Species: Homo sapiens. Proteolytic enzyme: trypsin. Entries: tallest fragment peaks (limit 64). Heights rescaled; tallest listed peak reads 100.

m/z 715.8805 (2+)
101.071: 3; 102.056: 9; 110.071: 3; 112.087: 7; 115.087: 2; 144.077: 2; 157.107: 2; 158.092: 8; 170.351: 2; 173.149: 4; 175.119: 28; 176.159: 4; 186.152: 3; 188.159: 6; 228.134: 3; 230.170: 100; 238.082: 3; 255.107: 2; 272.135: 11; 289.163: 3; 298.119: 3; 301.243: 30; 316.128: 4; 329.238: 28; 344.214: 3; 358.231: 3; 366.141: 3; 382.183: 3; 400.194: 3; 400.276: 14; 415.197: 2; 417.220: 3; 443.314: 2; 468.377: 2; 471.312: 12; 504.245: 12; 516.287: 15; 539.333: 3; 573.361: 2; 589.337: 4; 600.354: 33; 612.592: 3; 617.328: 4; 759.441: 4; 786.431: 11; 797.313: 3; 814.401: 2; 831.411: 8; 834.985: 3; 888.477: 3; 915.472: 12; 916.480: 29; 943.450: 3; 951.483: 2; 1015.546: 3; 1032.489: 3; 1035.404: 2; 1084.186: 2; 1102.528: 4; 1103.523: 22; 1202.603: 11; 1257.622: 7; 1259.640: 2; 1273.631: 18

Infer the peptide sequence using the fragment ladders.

The 2+ precursor at m/z 715.8805 corresponds to a neutral mass of 1429.746 Da.

Stepping through the y ions from the C-terminus, beginning from water plus a proton (19.018):
y1 175.119: +156.101 = R
y2 289.163: +114.044 = N
y3 417.220: +128.057 = Q
y4 516.287: +99.067 = V
y6 831.411: +315.124 = a gap consistent with E + W
y ion 1102.528: +271.117 = a gap consistent with D + R
Between the last y ion and the whole peptide (MH+): 328.23 = V with the terminal +229.16

Reading the b ions from the N-terminus, with a proton (1.007) as the start:
b1 329.238: +328.231 = V with the terminal +229.16
b2 400.276: +71.038 = A
b3 471.312: +71.036 = A
b4 600.354: +129.042 = E
b5 786.431: +186.077 = W
b6 915.472: +129.041 = E

The match is the peptide (tmt)-VAAEWEVQNR. Its calculated mass is 1429.752 Da.

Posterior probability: 99%
Ion assignments: 175.119 = y1; 289.163 = y2; 417.220 = y3; 516.287 = y4; 831.411 = y6; 1102.528 = y9; 329.238 = b1; 400.276 = b2; 471.312 = b3; 600.354 = b4; 786.431 = b5; 915.472 = b6; 157.107 = y1-H2O; 158.092 = y1-NH3; 272.135 = y2-NH3; 400.194 = y3-NH3; 301.243 = a1; 443.314 = a3; 228.134 = int(VQ); 298.119 = int(EW-H2O); 316.128 = int(EW); 415.197 = int(WEV); 101.071 = imm(Q); 102.056 = imm(E); 112.087 = imm(R-NH3); 230.170 = cleaved tag